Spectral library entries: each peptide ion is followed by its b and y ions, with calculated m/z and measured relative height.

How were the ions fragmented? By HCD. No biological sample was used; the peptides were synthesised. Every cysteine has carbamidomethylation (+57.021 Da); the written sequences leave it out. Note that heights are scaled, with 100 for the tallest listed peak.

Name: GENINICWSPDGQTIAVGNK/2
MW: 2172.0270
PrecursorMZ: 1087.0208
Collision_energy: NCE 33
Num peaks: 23
147.113 21 y1+
187.071 35 b2+
261.156 11 y2+
301.114 94 b3+
318.177 86 y3+
414.198 28 b4+
417.246 40 y4+
488.283 92 y5+
528.241 25 b5+
601.367 24 y6+
641.325 32 b6+
702.414 28 y7+
801.356 8 b7+
830.473 4 y8+
887.495 38 y9+
987.435 4 b8+
1002.521 5 y10+
1099.574 100 y11+
1186.606 61 y12+
1372.686 32 y13+
1532.716 42 y14+
1645.800 8 y15+
1759.843 7 y16+

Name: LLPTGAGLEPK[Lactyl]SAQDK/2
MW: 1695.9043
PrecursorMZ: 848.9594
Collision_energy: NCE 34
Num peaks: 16
147.113 9 y1+
227.175 8 b2+
262.140 8 y2+
390.198 6 y3+
461.235 11 y4+
548.267 22 y5+
735.875 22 y14++
748.384 4 y6+
845.436 100 y7+
974.479 25 y8+
1087.563 9 y9+
1144.584 31 y10+
1215.622 7 y11+
1272.643 24 y12+
1373.691 15 y13+
1470.743 9 y14+

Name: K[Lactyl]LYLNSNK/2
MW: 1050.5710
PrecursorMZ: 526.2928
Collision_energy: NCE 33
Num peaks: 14
147.113 8 y1+
261.156 11 y2+
314.207 24 b2+
348.188 18 y3+
453.240 3 b7++
462.231 27 y4+
477.271 24 b3+
575.315 27 y5+
590.355 2 b4+
704.398 1 b5+
738.378 100 y6+
791.430 1 b6+
851.462 27 y7+
905.473 1 b7+

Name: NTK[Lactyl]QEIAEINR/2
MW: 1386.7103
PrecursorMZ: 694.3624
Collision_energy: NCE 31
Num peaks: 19
175.119 100 y1+
216.098 32 b2+
289.162 24 y2+
402.246 17 y3+
416.214 15 b3+
531.289 48 y4+
544.273 6 b4+
550.285 11 b9++
586.817 8 y9++
602.326 52 y5+
607.307 3 b10++
637.341 57 y10++
673.315 33 b5+
715.410 15 y6+
786.399 1 b6+
844.452 28 y7+
857.436 2 b7+
972.511 33 y8+
1172.627 2 y9+

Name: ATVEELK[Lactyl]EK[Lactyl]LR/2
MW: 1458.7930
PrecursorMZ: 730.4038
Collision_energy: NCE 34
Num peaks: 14
173.092 22 b2+
175.119 55 y1+
272.160 7 b3+
288.203 21 y2+
401.203 6 b4+
409.243 3 y5++
488.319 30 y3+
530.246 4 b5+
617.362 65 y4+
817.478 92 y5+
930.562 80 y6+
1059.604 93 y7+
1188.647 100 y8+
1287.715 29 y9+

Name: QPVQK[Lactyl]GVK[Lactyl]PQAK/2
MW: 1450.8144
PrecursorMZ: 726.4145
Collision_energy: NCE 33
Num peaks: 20
147.113 8 y1+
218.150 15 y2+
226.119 17 b2+
325.187 20 b3+
346.208 4 y3+
443.261 100 y4+
453.246 7 b4+
500.295 4 y8++
564.325 2 y9++
643.377 27 y5+
653.362 4 b5+
662.385 3 y11++
742.446 5 y6+
799.467 52 y7+
809.452 5 b7+
999.583 23 y8+
1009.568 4 b8+
1127.642 6 y9+
1226.710 8 y10+
1305.716 1 b11+

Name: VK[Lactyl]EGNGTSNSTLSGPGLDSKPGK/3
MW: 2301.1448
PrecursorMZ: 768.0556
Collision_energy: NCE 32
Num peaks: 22
147.113 73 y1+
204.134 4 y2+
300.192 55 b2+
301.187 100 y3+
429.234 42 b3+
449.753 48 y9++
478.264 40 y10++
486.256 86 b4+
521.780 48 y11++
578.322 4 y12++
631.341 22 y6+
744.425 24 y7+
751.360 60 b15++
779.871 25 b16++
801.446 13 y8+
823.423 8 y17++
851.934 12 y18++
898.499 47 y9+
955.521 58 y10+
1042.553 55 y11+
1155.637 17 y12+
1343.717 9 y14+

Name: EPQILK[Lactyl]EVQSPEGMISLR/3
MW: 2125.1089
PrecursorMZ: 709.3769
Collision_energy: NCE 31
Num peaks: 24
175.119 53 y1+
227.103 23 b2+
288.203 10 y2+
375.235 15 y3+
391.226 7 b6++
451.742 34 y8++
455.748 4 b7++
468.245 9 b4+
488.319 2 y4+
495.258 4 y9++
581.329 2 b5+
619.360 16 y5+
661.354 9 b11++
673.343 5 y12++
676.381 12 y6+
773.401 5 y13++
781.445 26 b6+
805.424 28 y7+
902.476 100 y8+
910.488 15 b7+
976.506 3 b17++
989.508 21 y9+
1009.556 3 b8+
1117.567 7 y10+

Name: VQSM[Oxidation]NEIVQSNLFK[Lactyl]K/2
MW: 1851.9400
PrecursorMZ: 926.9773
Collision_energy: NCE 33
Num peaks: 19
147.113 35 y1+
228.134 47 b2+
315.166 25 b3+
347.229 70 y2+
462.202 6 b4+
494.297 38 y3+
607.381 14 y4+
705.287 8 b6+
721.424 24 y5+
808.456 54 y6+
813.414 8 y13++
818.371 5 b7+
917.440 5 b8+
936.515 46 y7+
1035.583 100 y8+
1148.667 45 y9+
1277.710 16 y10+
1391.753 22 y11+
1625.820 18 y13+